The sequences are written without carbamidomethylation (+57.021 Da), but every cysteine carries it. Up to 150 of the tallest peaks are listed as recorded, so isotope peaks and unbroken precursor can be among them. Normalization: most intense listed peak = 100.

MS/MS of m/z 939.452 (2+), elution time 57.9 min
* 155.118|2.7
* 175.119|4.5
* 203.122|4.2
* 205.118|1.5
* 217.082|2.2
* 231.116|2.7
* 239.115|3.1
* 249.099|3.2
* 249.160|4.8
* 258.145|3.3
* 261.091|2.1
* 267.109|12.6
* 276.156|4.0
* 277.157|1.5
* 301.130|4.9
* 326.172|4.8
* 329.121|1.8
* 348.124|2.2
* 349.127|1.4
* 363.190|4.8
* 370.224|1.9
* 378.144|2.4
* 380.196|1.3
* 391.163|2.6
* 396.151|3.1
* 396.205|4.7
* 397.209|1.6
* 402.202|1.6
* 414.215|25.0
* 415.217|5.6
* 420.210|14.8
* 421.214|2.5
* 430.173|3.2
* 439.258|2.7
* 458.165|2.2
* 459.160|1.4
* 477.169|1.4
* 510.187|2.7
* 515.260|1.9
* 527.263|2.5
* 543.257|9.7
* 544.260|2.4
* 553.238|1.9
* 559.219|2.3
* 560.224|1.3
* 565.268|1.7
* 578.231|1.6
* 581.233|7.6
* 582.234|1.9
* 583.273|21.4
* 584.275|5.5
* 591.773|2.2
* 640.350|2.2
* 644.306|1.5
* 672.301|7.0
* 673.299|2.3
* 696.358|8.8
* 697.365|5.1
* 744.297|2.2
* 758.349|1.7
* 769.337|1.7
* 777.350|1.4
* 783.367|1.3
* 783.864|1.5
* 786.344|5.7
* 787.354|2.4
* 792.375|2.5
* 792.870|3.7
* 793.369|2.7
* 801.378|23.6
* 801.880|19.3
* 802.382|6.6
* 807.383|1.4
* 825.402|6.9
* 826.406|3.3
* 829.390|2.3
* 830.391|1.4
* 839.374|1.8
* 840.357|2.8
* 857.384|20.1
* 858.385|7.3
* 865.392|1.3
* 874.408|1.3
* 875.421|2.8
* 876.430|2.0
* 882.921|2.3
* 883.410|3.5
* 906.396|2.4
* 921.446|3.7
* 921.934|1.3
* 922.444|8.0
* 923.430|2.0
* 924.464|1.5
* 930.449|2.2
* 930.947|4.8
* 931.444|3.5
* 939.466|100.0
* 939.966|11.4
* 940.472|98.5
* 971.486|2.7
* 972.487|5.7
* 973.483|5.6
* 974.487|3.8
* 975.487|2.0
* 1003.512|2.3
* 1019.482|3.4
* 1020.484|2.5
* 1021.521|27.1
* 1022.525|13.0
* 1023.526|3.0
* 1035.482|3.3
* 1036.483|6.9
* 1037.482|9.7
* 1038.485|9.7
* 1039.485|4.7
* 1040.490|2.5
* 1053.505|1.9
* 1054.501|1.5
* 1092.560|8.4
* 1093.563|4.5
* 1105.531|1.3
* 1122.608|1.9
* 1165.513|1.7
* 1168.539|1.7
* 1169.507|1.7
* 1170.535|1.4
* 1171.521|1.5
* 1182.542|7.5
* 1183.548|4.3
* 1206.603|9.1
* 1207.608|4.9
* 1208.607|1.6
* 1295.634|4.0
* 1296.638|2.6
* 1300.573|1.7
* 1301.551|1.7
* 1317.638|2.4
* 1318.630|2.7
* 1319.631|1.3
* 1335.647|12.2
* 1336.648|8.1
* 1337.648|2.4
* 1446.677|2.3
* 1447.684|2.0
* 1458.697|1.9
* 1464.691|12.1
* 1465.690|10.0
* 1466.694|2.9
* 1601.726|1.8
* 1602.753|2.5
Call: LYHEENAPVEIYGSEK
Conf.: near certain, 99%
Not ruled out: n/a
Chemical formula: C84H124N20O29
Intensity explained: 57%
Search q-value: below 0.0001
From protein: TSP C-terminal domain-containing protein (A0A8R2R0G2)
Taxon: Bombyx mori
Fragment annotation: 1021.521 = y9 | 414.215 = b3 | 801.378 = y14^2+ | 583.273 = y5 | 857.384 = b7 | 801.880 = y14^2+ M+1 | 420.210 = y4 | 1022.525 = y9 M+1 | 267.109 = int HE | 1335.647 = y12 | 1464.691 = y13 | 1465.690 = y13 M+1 | 543.257 = b4 | 1206.603 = y11 | 696.358 = y6 | 1092.560 = y10 | 1336.648 = y12 M+1 | 1182.542 = b10 | 858.385 = b7 M+1 | 672.301 = b5 | 1036.483 = b9-NH3 | 825.402 = y7 | 802.382 = y14^2+ M+2 | 786.344 = b6 | 415.217 = b3 M+1 | 584.275 = y5 M+1 | 697.365 = y6 M+1 | 1207.608 = y11 M+1 | 301.130 = int YH | 249.160 = a2 | 930.947 = p-NH3^2+ | 326.172 = int PVE | 363.190 = y3 | 396.205 = b3-H2O | 1093.563 = y10 M+1 | 1183.548 = b10 M+1 | 276.156 = y2 | 1295.634 = b11 | 792.870 = b14-H2O^2+ | 931.444 = p-NH3^2+ M+1 | 258.145 = y2-H2O | 1035.482 = b9-H2O | 826.406 = y7 M+1 | 430.173 = int YHE | 249.099 = int HE-H2O | 396.151 = int HEE | 239.115 = int HE-CO | 1023.526 = y9 M+2 | 1466.694 = y13 M+2 | 840.357 = b7-NH3 | 793.369 = b14-H2O^2+ M+1 | 439.258 = int PVEI | 1318.630 = y12-NH3 | 1296.638 = b11 M+1 | 792.375 = y14-H2O^2+ | 1602.753 = b14 | 421.214 = y4 M+1 | 544.260 = b4 M+1 | 378.144 = int HEE-H2O | 1337.648 = y12 M+2 | 787.354 = b6 M+1 | 1317.638 = y12-H2O | 882.921 = y15^2+ | 673.299 = b5 M+1 | 829.390 = a7 | 559.219 = int YHEE | 1003.512 = y9-H2O | 1446.677 = y13-H2O | 930.449 = p-H2O^2+ | 591.773 = b10^2+ | 217.082 = int SE | 1447.684 = y13-H2O M+1 | 1458.697 = b12 | 515.260 = a4 | 1053.505 = b9 | 839.374 = b7-H2O | 565.268 = y5-H2O | 758.349 = a6 | 1165.513 = b10-NH3 | 1208.607 = y11 M+2 | 397.209 = int APVE | 402.202 = y4-H2O | 924.464 = y8 | 644.306 = a5 | 277.157 = int IY | 1054.501 = b9 M+1 | 807.383 = y7-H2O | 830.391 = a7 M+1 | 560.224 = int YHEE M+1 | 1319.631 = y12-NH3 M+1

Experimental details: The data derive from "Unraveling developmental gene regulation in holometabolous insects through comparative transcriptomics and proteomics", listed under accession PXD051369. The material is from Bombyx mori. Conditions of this sample: material: whole animal; time: pupa, day 3 post-pupation; stage: pupa. Enzymatic digestion was performed using trypsin. MS2 spectra: HCD, acquired on Orbitrap Exploris 480.